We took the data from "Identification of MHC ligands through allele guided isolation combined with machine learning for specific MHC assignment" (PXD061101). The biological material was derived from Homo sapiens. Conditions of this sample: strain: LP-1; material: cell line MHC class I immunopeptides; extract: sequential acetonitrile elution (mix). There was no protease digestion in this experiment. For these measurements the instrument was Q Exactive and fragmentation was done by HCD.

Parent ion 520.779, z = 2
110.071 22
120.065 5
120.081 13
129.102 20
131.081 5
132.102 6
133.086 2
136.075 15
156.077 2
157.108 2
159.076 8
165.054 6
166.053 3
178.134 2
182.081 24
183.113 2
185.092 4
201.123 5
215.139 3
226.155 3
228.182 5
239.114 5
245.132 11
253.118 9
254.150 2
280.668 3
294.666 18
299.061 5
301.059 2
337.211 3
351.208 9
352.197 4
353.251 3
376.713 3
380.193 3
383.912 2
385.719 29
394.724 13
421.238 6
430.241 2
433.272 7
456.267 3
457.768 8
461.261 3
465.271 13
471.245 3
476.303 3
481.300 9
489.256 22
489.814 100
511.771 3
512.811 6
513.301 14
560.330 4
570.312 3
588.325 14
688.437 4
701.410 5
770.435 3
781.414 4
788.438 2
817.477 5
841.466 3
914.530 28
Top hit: HTIHVLSAY 0.99
Mods: none
Theoretical neutral mass: 1039.5451 Da
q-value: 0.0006
Source protein: Cullin-9 (CUL9, Q8IWT3)
Taxon: Homo sapiens
Measured neutral mass: 1039.543 Da
Residues the ladder does not order: H1-T2
Marked peaks:
imm. H: 110.071
int. SA-CO: 131.081
imm. Y: 136.075
int. SA: 159.076
y1: 182.081
int. LS-H2O: 183.113
int. LS: 201.123
int. TI: 215.139
b2: 239.114
b4++: 245.132
y2: 253.118
b5++: 294.666
b6++: 351.208
b3: 352.197
b7-H2O++: 385.719
b7++: 394.724
b8-H2O++: 421.238
b8++: 430.241
a4: 461.261
b4-H2O: 471.245
b4: 489.256
precursor-H2O++: 511.771
a5: 560.330
b5-H2O: 570.312
b5: 588.325
b6: 701.410
b7-H2O: 770.435
b7: 788.438
b8-H2O: 841.466